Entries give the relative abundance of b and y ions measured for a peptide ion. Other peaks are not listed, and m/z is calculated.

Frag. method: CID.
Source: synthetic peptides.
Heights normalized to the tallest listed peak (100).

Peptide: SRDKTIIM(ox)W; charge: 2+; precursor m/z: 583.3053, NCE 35
1. 205.10 | 11 (y1)
2. 244.14 | 11 (b2)
3. 351.20 | 2 (b6++)
4. 352.13 | 51 (y2)
5. 359.17 | 14 (b3)
6. 407.74 | 5 (b7++)
7. 461.74 | 5 (y7++)
8. 465.22 | 21 (y3)
9. 481.26 | 60 (b8++)
10. 487.26 | 14 (b4)
11. 539.79 | 4 (y8++)
12. 679.35 | 4 (y5)
13. 701.39 | 40 (b6)
14. 807.44 | 7 (y6)
15. 814.48 | 100 (b7)
16. 922.47 | 7 (y7)
17. 961.51 | 11 (b8)

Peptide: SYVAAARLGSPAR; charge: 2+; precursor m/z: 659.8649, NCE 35
1. 251.10 | 36 (b2)
2. 300.68 | 6 (y6++)
3. 343.21 | 7 (y3)
4. 350.17 | 42 (b3)
5. 360.20 | 4 (b7++)
6. 378.73 | 10 (y7++)
7. 414.25 | 16 (y8++)
8. 416.74 | 6 (b8++)
9. 421.21 | 28 (b4)
10. 430.24 | 12 (y4)
11. 445.25 | 4 (b9++)
12. 449.76 | 19 (y9++)
13. 485.28 | 39 (y10++)
14. 487.26 | 17 (y5)
15. 488.76 | 14 (b10++)
16. 492.25 | 25 (b5)
17. 534.82 | 62 (y11++)
18. 537.29 | 7 (b11++)
19. 563.28 | 38 (b6)
20. 600.35 | 19 (y6)
21. 616.35 | 28 (y12++)
22. 756.45 | 26 (y7)
23. 827.48 | 26 (y8)
24. 832.47 | 1 (b8)
25. 889.49 | 4 (b9)
26. 898.52 | 14 (y9)
27. 969.56 | 17 (y10)
28. 976.52 | 1 (b10)
29. 1068.63 | 4 (y11)
30. 1073.57 | 1 (b11)
31. 1144.61 | 100 (b12)

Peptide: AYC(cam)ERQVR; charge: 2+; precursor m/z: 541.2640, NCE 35
1. 175.12 | 34 (y1)
2. 235.11 | 11 (b2)
3. 274.19 | 8 (y2)
4. 279.68 | 61 (y4++)
5. 344.20 | 7 (y5++)
6. 395.14 | 20 (b3)
7. 402.25 | 28 (y3)
8. 404.67 | 8 (b6++)
9. 424.21 | 19 (y6++)
10. 454.21 | 4 (b7++)
11. 505.75 | 16 (y7++)
12. 524.18 | 58 (b4)
13. 558.35 | 22 (y4)
14. 680.28 | 19 (b5)
15. 687.39 | 4 (y5)
16. 808.34 | 20 (b6)
17. 847.42 | 5 (y6)
18. 907.41 | 100 (b7)

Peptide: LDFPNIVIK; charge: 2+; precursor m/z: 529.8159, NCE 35
1. 229.12 | 25 (b2)
2. 260.20 | 6 (y2)
3. 342.23 | 3 (y6++)
4. 359.27 | 7 (y3)
5. 376.19 | 20 (b3)
6. 415.76 | 100 (y7++)
7. 472.35 | 3 (y4)
8. 473.24 | 3 (b4)
9. 586.39 | 5 (y5)
10. 587.28 | 2 (b5)
11. 683.45 | 78 (y6)
12. 700.37 | 3 (b6)
13. 799.43 | 5 (b7)
14. 830.51 | 63 (y7)
15. 912.52 | 8 (b8)
16. 945.54 | 8 (y8)

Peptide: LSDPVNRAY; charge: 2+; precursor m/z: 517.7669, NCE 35
1. 182.08 | 12 (y1)
2. 201.12 | 14 (b2)
3. 253.12 | 4 (y2)
4. 311.67 | 2 (y5++)
5. 316.15 | 25 (b3)
6. 360.20 | 30 (y6++)
7. 391.71 | 2 (b7++)
8. 409.22 | 9 (y3)
9. 413.20 | 9 (b4)
10. 417.71 | 78 (y7++)
11. 427.23 | 39 (b8++)
12. 461.22 | 8 (y8++)
13. 512.27 | 2 (b5)
14. 523.26 | 8 (y4)
15. 622.33 | 6 (y5)
16. 626.31 | 3 (b6)
17. 719.38 | 100 (y6)
18. 782.42 | 7 (b7)
19. 834.41 | 50 (y7)
20. 853.45 | 21 (b8)
21. 921.44 | 9 (y8)

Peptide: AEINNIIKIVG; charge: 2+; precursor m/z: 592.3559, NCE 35
1. 201.09 | 6 (b2)
2. 288.19 | 25 (y3)
3. 314.17 | 7 (b3)
4. 416.29 | 88 (y4)
5. 428.21 | 7 (b4)
6. 435.77 | 2 (y8++)
7. 448.76 | 14 (b8++)
8. 492.32 | 32 (y9++)
9. 505.31 | 7 (b9++)
10. 529.37 | 100 (y5)
11. 542.26 | 17 (b5)
12. 554.84 | 12 (b10++)
13. 556.84 | 6 (y10++)
14. 642.45 | 15 (y6)
15. 655.34 | 46 (b6)
16. 756.50 | 13 (y7)
17. 768.43 | 45 (b7)
18. 870.54 | 21 (y8)
19. 896.52 | 44 (b8)
20. 983.62 | 8 (y9)
21. 1009.60 | 1 (b9)

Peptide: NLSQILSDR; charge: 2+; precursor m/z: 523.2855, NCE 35
1. 175.12 | 4 (y1)
2. 228.13 | 24 (b2)
3. 290.15 | 5 (y2)
4. 315.17 | 5 (b3)
5. 377.18 | 30 (y3)
6. 409.72 | 3 (y7++)
7. 443.22 | 6 (b4)
8. 466.26 | 9 (y8++)
9. 490.26 | 28 (y4)
10. 556.31 | 14 (b5)
11. 603.35 | 22 (y5)
12. 669.39 | 16 (b6)
13. 731.40 | 20 (y6)
14. 756.43 | 3 (b7)
15. 818.44 | 100 (y7)
16. 871.45 | 2 (b8)